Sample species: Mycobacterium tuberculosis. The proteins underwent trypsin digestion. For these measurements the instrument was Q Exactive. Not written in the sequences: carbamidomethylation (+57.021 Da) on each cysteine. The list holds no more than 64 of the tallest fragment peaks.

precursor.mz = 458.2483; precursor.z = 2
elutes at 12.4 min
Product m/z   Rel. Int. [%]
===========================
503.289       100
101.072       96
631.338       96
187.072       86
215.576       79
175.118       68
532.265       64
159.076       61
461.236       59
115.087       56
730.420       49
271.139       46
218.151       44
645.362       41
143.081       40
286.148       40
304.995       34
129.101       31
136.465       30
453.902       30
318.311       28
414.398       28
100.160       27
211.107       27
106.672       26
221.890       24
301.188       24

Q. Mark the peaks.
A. 218.151 y2; 461.236 y5; 532.265 y6; 645.362 y7; 143.081 b2; 271.139 b3; 129.101 y1-H2O; 115.087 a2; 101.072 immonium Q

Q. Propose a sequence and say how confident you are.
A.
- AAQIAGADAK | 99%

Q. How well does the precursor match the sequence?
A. -0.1 ppm, based on a calculated m/z of 458.2483.